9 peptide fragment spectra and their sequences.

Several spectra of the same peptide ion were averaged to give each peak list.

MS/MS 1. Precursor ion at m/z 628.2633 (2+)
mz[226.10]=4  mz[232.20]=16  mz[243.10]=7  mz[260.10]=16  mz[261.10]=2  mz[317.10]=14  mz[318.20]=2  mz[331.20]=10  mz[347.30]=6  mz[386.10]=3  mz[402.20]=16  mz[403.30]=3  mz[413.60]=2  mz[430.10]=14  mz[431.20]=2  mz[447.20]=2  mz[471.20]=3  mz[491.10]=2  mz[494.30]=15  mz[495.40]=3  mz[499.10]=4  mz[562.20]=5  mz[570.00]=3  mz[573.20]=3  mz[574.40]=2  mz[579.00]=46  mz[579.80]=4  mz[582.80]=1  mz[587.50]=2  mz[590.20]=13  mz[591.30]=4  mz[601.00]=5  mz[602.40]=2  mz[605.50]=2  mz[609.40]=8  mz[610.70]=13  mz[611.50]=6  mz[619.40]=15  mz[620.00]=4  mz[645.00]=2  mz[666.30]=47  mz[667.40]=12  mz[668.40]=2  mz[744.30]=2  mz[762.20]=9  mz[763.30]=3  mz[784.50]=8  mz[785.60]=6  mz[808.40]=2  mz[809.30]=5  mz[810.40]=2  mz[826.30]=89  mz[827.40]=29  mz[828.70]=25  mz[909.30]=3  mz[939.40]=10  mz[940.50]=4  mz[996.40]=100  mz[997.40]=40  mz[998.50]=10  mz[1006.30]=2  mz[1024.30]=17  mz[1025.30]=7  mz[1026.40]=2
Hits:
- VC(cam)GLC(cam)GDFDGR | 99%
Peak assignments: y9+ 996.40; y7+ 826.30; y6+ 666.30; y10++ 579.00; y9+ M+1 997.40; y7+ M+1 827.40; b9+ 1024.30; y2+ 232.20; a4+ 402.20; b2+ 260.10; y4+ 494.30; prec-H2O++ 619.40; b3+ 317.10; b4+ 430.10; b5+ 590.20; y6+ M+1 667.40; y8+ 939.40; b7+ 762.20; b2-NH3+ 243.10; b9+ M+1 1025.30; y3+ 347.30; y7-NH3+ 809.30; a5+ 562.20; y8+ M+1 940.50; y4+ M+1 495.40; b8+ 909.30; b7+ M+1 763.30; b4+ M+1 431.20; y7++ 413.60; y7-NH3+ M+1 810.40; b7-H2O+ 744.30

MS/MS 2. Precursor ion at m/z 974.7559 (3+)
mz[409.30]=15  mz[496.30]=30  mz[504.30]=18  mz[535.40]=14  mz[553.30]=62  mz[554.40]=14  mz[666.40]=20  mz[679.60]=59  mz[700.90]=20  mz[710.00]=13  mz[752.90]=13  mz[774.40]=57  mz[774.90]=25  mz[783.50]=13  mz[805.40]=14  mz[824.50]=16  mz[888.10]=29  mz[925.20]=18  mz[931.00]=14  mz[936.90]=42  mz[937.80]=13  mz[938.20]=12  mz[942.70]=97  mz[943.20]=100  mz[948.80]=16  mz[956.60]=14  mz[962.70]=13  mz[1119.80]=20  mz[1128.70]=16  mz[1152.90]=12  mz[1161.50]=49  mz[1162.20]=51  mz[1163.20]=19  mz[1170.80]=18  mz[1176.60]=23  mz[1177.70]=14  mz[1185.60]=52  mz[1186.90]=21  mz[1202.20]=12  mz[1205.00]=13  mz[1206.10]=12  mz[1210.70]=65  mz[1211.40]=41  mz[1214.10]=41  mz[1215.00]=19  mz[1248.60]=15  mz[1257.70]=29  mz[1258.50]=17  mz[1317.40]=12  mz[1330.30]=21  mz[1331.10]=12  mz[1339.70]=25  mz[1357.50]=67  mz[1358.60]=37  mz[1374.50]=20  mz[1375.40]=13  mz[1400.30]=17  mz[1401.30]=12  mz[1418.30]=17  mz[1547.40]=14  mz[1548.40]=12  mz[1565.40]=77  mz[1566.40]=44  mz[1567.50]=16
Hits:
- C(cam)VYQAC(cam)NYEETFPYIC(cam)SALGSYAR | 90%
Peak assignments: b12+ 1565.40; y12+ 1357.50; y5+ 553.30; y12++ 679.60; b12-H2O++ 774.40; b19++ 1185.60; b12+ M+1 1566.40; b20++ 1214.10; y12+ M+1 1358.60; y4+ 496.30; b21++ 1257.70; b19-H2O++ 1176.60; y20++ 1186.90; b23++ 1374.50; y6+ 666.40; b11+ 1418.30; y8+ 824.50; y3+ 409.30; b21-H2O++ 1248.60; y5+ M+1 554.40; b20-H2O++ 1205.00; b12++ 783.50; y13++ 752.90; b10+ 1317.40

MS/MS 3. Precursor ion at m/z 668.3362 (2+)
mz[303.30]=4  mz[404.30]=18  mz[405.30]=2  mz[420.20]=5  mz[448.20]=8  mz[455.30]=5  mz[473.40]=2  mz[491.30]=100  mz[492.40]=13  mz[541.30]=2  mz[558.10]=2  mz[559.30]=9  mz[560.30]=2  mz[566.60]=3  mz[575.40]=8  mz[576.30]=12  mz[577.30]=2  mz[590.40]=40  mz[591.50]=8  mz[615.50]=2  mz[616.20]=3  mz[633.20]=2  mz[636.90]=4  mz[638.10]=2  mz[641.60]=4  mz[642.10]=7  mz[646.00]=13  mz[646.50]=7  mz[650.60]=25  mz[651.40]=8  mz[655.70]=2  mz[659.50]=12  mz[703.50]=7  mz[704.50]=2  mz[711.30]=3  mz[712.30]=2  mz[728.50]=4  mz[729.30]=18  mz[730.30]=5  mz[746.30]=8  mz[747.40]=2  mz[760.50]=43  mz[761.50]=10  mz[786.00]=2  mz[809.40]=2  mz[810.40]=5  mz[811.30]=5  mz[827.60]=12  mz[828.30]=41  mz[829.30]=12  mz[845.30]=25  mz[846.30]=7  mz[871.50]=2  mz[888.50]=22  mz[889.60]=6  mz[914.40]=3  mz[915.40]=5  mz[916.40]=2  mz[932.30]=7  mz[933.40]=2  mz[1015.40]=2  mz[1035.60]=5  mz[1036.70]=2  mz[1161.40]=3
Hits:
- ADNFQGLVSTQR | 99%
Peak assignments: y4+ 491.30; y7+ 760.50; y5+ 590.40; b8+ 845.30; y8+ 888.50; y3+ 404.30; b7-NH3+ 729.30; y4+ M+1 492.40; b5+ 576.30; prec-H2O++ 659.50; y7+ M+1 761.50; b5-NH3+ 559.30; y5+ M+1 591.50; b4+ 448.20; b7+ 746.30; y10++ 575.40; b8+ M+1 846.30; y6+ 703.50; y8+ M+1 889.60; b9-NH3+ 915.40; y9+ 1035.60; a4+ 420.20; b7-NH3+ M+1 730.30; y2+ 303.30; b9-H2O+ 914.40; b6-NH3+ 616.20; b5-NH3+ M+1 560.30; b6+ 633.20; b7+ M+1 747.40; b5+ M+1 577.30; y3+ M+1 405.30; b9-NH3+ M+1 916.40; y9+ M+1 1036.70; y8-NH3+ 871.50; y6+ M+1 704.50

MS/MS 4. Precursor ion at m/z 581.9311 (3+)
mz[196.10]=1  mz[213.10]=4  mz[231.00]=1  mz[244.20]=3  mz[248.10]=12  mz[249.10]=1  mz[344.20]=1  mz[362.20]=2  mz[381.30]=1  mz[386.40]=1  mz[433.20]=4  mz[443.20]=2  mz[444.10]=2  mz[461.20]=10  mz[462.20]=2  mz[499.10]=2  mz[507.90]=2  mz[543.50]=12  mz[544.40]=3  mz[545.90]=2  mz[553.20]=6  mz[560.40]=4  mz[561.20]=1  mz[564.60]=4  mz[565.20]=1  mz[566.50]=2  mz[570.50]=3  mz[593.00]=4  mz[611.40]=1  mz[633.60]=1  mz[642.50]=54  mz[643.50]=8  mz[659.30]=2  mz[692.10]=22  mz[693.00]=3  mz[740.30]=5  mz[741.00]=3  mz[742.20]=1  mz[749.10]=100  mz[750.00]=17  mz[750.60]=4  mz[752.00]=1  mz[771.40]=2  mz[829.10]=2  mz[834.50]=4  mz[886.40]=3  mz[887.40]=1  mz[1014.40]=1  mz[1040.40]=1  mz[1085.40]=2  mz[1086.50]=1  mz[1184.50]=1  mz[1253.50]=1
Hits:
- SC(cam)NVVVAQDC(cam)TEHPK | 99%
Peak assignments: y13++ 749.10; y11++ 642.50; y12++ 692.10; y9++ 543.50; b2+ 248.10; b4+ 461.20; y10++ 593.00; a4+ 433.20; b5+ 560.40; y7+ 886.40; y2+ 244.20; y9+ 1085.40; b6+ 659.30; b3+ 362.20; y6+ 771.40; y14++ 829.10; b4+ M+1 462.20; y7+ M+1 887.40; y9+ M+1 1086.50

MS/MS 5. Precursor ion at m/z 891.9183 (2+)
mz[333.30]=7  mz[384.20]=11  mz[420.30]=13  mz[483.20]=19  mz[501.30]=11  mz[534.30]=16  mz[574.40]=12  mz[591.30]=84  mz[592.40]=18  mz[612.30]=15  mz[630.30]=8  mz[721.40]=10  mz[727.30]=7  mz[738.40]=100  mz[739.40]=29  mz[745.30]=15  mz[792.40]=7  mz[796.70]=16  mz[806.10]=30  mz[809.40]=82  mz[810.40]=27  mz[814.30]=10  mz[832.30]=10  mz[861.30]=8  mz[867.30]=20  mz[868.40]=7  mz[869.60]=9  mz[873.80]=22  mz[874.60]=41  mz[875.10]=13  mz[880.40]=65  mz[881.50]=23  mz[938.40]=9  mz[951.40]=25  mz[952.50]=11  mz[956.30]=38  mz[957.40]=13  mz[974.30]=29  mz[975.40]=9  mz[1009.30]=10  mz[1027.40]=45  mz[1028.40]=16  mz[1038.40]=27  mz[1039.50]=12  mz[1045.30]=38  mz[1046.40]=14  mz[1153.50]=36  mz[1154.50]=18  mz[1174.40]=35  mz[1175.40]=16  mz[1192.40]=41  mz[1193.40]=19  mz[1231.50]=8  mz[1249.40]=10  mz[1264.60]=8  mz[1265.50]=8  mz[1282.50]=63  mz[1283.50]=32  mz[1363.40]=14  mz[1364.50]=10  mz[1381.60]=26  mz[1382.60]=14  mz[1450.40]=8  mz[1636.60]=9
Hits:
- TATGAVEDSAAAFGNSWK | 99%
Peak assignments: y6+ 738.40; y5+ 591.30; y7+ 809.40; y8+ 880.40; y12+ 1282.50; b12-H2O+ 1027.40; b13+ 1192.40; b12+ 1045.30; b11-H2O+ 956.30; y11+ 1153.50; b13-H2O+ 1174.40; y12+ M+1 1283.50; y16++ 806.10; y6+ M+1 739.40; b11+ 974.30; y7+ M+1 810.40; y10+ 1038.40; y13+ 1381.60; y9+ 951.40; y8+ M+1 881.50; b13+ M+1 1193.40; b6-H2O+ 483.20; y5+ M+1 592.40; y11+ M+1 1154.50; b13-H2O+ M+1 1175.40; b12-H2O+ M+1 1028.40; y4+ 534.30; b7-H2O+ 612.30; b8+ 745.30; y13+ M+1 1382.60; b12+ M+1 1046.40; y3+ 420.30; b11-H2O+ M+1 957.40; y10+ M+1 1039.50; b6+ 501.30; b5-H2O+ 384.20; y9+ M+1 952.50; b9+ 832.30; b14+ 1249.40; b9-H2O+ 814.30; b11+ M+1 975.40; b17+ 1636.60; b14-H2O+ 1231.50; b16+ 1450.40; y12-H2O+ 1264.60; b7+ 630.30; y7-NH3+ 792.40; b8-H2O+ 727.30; y2+ 333.30

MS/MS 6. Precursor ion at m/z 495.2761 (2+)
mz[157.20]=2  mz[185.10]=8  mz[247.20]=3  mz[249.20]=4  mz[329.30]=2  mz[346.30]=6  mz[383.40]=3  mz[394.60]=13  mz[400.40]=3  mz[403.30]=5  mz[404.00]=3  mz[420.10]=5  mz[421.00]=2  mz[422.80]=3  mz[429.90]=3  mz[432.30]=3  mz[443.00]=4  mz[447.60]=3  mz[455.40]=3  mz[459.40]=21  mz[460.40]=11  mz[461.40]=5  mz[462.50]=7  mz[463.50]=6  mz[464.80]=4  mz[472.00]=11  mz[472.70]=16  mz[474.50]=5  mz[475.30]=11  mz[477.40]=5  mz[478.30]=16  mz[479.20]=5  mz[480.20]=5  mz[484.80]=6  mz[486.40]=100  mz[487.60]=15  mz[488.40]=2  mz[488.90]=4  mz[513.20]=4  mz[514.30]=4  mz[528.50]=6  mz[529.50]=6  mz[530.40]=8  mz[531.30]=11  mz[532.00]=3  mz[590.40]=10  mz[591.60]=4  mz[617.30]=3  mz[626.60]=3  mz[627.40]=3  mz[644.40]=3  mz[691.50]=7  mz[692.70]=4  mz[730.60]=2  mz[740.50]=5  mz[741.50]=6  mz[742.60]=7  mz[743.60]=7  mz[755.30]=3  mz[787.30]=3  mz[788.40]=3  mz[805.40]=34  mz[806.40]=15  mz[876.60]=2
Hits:
- LANTMIQAK | 99%
Peak assignments: prec-H2O++ 486.40; y7+ 805.40; y4+ 459.40; y7+ M+1 806.40; b5+ 531.30; y5+ 590.40; b2+ 185.10; y6+ 691.50; y3+ 346.30; y5+ M+1 591.60; b6+ 644.40; b4+ 400.40; b6-NH3+ 627.40; y8+ 876.60; a2+ 157.20

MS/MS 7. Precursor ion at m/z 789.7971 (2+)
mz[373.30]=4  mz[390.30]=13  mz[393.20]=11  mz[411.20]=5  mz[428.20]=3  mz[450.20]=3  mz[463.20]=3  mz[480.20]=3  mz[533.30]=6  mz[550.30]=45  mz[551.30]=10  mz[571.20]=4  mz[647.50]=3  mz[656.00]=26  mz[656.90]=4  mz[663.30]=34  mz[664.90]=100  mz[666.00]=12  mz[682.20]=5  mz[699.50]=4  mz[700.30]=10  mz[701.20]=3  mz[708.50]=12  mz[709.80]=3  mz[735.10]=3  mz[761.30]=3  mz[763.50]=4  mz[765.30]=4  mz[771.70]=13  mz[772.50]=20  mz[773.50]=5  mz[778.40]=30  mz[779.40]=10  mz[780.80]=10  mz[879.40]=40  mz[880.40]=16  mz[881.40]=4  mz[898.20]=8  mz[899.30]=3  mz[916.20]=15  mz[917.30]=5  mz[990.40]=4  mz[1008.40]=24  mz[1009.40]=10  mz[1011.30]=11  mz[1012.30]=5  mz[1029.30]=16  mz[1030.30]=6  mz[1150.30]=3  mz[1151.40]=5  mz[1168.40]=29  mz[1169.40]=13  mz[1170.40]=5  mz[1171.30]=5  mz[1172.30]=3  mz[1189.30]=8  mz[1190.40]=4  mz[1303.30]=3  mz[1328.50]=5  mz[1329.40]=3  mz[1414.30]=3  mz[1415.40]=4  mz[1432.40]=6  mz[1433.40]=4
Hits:
- YSC(cam)C(cam)ETDLC(cam)NEK | 99%
Peak assignments: y10++ 664.90; y4+ 550.30; y7+ 879.40; y5+ 663.30; y6+ 778.40; y9+ 1168.40; y10-H2O++ 656.00; y8+ 1008.40; b8+ 1029.30; y7+ M+1 880.40; b7+ 916.20; y9+ M+1 1169.40; y3+ 390.30; y11++ 708.50; b3-H2O+ 393.20; b8-H2O+ 1011.30; y8+ M+1 1009.40; y4+ M+1 551.30; prec-H2O++ 780.80; y6+ M+1 779.40; b5+ 700.30; b7-H2O+ 898.20; b9+ 1189.30; y4-NH3+ 533.30; b8+ M+1 1030.30; b11+ 1432.40; b7+ M+1 917.30; b5-H2O+ 682.20; y10+ 1328.50; b8-H2O+ M+1 1012.30; b9-H2O+ 1171.30; b3+ 411.20; y9-NH3+ 1151.40; y3-NH3+ 373.30; y8-H2O+ 990.40; b4+ 571.20; b11+ M+1 1433.40; b9+ M+1 1190.40; b10+ 1303.30; y6-NH3+ 761.30; b7-H2O+ M+1 899.30; y9-H2O+ 1150.30; y10+ M+1 1329.40; b9-H2O+ M+1 1172.30; b5+ M+1 701.20

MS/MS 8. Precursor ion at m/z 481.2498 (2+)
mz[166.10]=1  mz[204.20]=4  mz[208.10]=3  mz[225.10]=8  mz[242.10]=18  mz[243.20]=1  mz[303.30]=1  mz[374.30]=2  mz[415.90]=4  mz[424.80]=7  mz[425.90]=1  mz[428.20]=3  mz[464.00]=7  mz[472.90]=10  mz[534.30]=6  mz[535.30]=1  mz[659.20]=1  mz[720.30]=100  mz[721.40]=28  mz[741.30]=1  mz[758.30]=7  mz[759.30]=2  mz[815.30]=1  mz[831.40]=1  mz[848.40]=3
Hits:
- IQWC(cam)AVGK | 99%
Peak assignments: y6+ 720.30; y6+ M+1 721.40; b2+ 242.10; b2-NH3+ 225.10; y7++ 424.80; b6+ 758.30; y5+ 534.30; y2+ 204.20; y7+ 848.40; b3+ 428.20; b6+ M+1 759.30; y5+ M+1 535.30

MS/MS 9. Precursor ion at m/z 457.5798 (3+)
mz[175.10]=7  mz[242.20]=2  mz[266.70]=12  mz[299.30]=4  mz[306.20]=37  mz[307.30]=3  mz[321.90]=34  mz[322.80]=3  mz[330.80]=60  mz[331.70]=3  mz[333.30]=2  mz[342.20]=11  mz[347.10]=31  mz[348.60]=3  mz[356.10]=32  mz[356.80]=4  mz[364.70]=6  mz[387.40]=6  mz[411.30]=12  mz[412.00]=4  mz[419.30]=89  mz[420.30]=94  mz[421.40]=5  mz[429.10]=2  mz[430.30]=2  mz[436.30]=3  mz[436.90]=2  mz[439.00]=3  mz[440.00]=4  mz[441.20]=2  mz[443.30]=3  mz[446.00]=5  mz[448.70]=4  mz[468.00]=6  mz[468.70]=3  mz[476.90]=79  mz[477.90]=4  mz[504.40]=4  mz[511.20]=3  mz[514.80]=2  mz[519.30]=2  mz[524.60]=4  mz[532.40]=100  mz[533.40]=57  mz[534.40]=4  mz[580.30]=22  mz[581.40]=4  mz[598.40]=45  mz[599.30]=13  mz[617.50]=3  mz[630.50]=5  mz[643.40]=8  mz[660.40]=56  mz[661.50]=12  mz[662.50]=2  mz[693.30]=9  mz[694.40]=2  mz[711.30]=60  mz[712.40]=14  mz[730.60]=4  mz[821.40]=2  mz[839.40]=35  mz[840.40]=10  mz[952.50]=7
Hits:
- HPEFSIQLIMR | 99%
Peak assignments: y4+ 532.40; b7++ 420.30; y3+ 419.30; b8++ 476.90; y5++ 330.80; b6+ 711.30; y5+ 660.40; b5+ 598.40; y2+ 306.20; b7+ 839.40; b6++ 356.10; b5-H2O+ 580.30; b6+ M+1 712.40; b5+ M+1 599.30; b7-H2O++ 411.30; y4++ 266.70; y5+ M+1 661.50; b7+ M+1 840.40; b6-H2O+ 693.30; y5-NH3+ 643.40; b8+ 952.50; y1+ 175.10; y6++ 387.40; b5-H2O+ M+1 581.40; y8++ 504.40; y10++ 617.50; b4+ 511.20; b6-H2O+ M+1 694.40; b7-H2O+ 821.40

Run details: The sample was sourced from Gallus gallus. Note that fragmentation was by CID. MS2 resolution: low (0.5 m/z tolerance).